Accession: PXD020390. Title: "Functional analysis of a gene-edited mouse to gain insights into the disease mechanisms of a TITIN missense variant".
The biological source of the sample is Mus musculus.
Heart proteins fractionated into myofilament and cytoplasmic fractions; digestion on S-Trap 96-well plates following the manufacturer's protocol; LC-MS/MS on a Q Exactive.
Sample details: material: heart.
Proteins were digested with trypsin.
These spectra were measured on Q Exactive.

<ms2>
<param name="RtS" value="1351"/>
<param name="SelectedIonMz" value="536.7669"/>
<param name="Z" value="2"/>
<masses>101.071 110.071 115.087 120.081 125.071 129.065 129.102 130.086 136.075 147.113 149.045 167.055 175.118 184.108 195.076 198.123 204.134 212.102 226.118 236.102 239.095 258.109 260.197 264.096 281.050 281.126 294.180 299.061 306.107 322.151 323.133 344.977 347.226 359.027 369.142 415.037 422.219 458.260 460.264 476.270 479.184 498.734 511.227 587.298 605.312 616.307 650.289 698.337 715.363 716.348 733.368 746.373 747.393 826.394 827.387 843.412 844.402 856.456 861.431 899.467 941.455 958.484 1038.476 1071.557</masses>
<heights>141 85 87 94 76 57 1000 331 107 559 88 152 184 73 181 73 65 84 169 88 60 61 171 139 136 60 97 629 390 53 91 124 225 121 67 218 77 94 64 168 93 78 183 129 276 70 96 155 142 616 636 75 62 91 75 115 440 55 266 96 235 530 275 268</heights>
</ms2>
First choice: NPQQEESLK (firm, 99%)
Elemental formula: C44H73N13O18; Theoretical neutral mass: 1071.5197 Da; Error: -0.4 ppm; Matched intensity: 58%; Source protein: BAG family molecular chaperone regulator 2 (Bag2, Q91YN9)
Ion assignments: 147.113 -> y1, 260.197 -> y2, 347.226 -> y3, 476.270 -> y4, 605.312 -> y5, 733.368 -> y6, 861.431 -> y7, 958.484 -> y8, 212.102 -> b2, 129.102 -> y1-H2O, 130.086 -> y1-NH3, 458.260 -> y4-H2O, 587.298 -> y5-H2O, 715.363 -> y6-H2O, 716.348 -> y6-NH3, 843.412 -> y7-H2O, 844.402 -> y7-NH3, 941.455 -> y8-NH3, 195.076 -> b2-NH3, 322.151 -> b3-H2O, 323.133 -> b3-NH3, 184.108 -> a2, 198.123 -> PQ-CO internal, 226.118 -> PQ internal, 258.109 -> QE internal, 101.071 -> immonium Q